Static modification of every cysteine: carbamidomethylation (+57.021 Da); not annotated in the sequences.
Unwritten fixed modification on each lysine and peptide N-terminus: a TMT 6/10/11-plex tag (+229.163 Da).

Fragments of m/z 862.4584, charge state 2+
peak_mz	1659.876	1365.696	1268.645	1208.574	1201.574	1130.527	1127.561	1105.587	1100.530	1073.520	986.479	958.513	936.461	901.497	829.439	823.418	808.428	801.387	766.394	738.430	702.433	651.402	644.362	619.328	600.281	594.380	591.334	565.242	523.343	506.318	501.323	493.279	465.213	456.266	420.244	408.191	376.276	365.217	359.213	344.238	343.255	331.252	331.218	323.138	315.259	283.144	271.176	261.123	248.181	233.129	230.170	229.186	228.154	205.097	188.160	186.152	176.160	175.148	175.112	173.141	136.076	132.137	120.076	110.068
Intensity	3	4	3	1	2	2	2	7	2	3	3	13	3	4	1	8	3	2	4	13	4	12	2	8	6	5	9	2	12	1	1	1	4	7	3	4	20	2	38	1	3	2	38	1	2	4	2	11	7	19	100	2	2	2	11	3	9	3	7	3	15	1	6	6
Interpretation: EPYFGYSGAFK
Estimated confidence: 0.99
Modifications: only the fixed ones
Elemental formula: C78[13C]8H120N14[15N]2O21
Calculated monoisotopic mass: 1722.9023 Da
Error: -0.0 ppm
Explained intensity: 77%
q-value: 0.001
Protein: Serotransferrin (TF, Q29443)
Protein positions: 206-216
Species: Bos taurus
Cleavage: one end was not made by the enzyme
Order taken from the database: none
Labelled peaks: [(230.170, "whole tag"), (331.218, "a(1)"), (359.213, "b(1)"), (376.276, "y(1)"), (233.129, "int PY-CO"), (136.076, "imm(Y)"), (958.513, "y(7)"), (738.430, "y(5)"), (523.343, "y(2)"), (651.402, "y(4)"), (261.123, "int PY"), (591.334, "a(3)"), (619.328, "b(3)"), (823.418, "b(5)"), (1105.587, "y(8)"), (456.266, "b(2)"), (594.380, "y(3)"), (1365.696, "y(10)"), (408.191, "int PYF"), (901.497, "y(6)"), (766.394, "b(4)"), (465.213, "int PYFG"), (1073.520, "b(7)"), (1268.645, "y(9)"), (986.479, "b(6)"), (1130.527, "b(8)"), (1201.574, "b(9)"), (205.097, "int FG"), (506.318, "y(2)-NH3")]

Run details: Biological source: Homo sapiens. Sample conditions: material: secretome (cell culture supernatant). For digestion, trypsin was used. The mass spectrometer was Q Exactive.